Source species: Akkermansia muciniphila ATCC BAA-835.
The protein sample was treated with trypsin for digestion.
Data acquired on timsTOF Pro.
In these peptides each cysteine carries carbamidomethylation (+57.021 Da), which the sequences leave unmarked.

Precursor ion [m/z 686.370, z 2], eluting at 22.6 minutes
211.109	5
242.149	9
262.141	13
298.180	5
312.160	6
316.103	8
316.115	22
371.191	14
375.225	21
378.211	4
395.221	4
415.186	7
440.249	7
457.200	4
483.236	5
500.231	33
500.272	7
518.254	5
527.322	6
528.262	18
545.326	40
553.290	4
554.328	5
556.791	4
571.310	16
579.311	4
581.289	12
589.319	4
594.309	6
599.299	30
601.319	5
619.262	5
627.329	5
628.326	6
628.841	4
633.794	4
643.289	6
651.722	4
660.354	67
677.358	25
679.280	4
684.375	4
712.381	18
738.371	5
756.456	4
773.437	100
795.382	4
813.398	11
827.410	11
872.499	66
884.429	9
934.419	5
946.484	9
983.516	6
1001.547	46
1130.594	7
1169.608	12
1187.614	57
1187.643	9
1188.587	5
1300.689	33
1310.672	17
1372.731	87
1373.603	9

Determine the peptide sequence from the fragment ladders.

Precursor m/z 686.370 at 2+ works out to 1370.725 Da neutral mass.

y ions, from the C-terminus, starting at water plus a proton (19.018):
y2 262.141: +243.123 = a gap that fits D + K, or R + S (order open)
y3 375.225: +113.084 = L/I
y5 545.326: +170.101 = a gap that fits A + V, or G + L/I (order open)
y6 660.354: +115.028 = D
y7 773.437: +113.083 = L/I
y8 872.499: +99.062 = V
y9 1001.547: +129.048 = E
y10 1130.594: +129.047 = E
y11 1187.614: +57.020 = G
y12 1300.689: +113.075 = L/I
Mass difference, last y ion to MH+: 71.04 = A

b ions, from the N-terminus, starting at a proton (1.007):
b ion 242.149: +241.142 = a gap that fits L/I + Q (order open)
b ion 371.191: +129.042 = E
b ion 500.231: +129.040 = E
b ion 599.299: +99.068 = V
b ion 712.381: +113.082 = L/I
b ion 827.410: +115.029 = D
b ion 884.429: +57.019 = G

Joining the ladders at b 884.429 and y 375.225: 113.09 = L/I

Partial sequence: ALGEEVLDGLL[gap 243.123]. Each L may be isoleucine.

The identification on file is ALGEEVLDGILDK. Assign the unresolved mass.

DK weighs 243.122, for the gap of 243.123.
Its calculated mass is 1370.729 Da, and the precursor gives 1370.725.

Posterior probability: 99%
What each peak is:
242.149 → b_3
262.141 → y_2
316.115 → int GEE
371.191 → b_4
375.225 → y_3
500.231 → b_5
527.322 → y_5-H2O
545.326 → y_5
556.791 → y_10-H2O++
571.310 → a_6
581.289 → b_6-H2O
594.309 → y_11++
599.299 → b_6
660.354 → y_6
677.358 → prec-H2O++
712.381 → b_7
773.437 → y_7
827.410 → b_8
872.499 → y_8
884.429 → b_9
1001.547 → y_9
1130.594 → y_10
1169.608 → y_11-H2O
1187.614 → y_11
1300.689 → y_12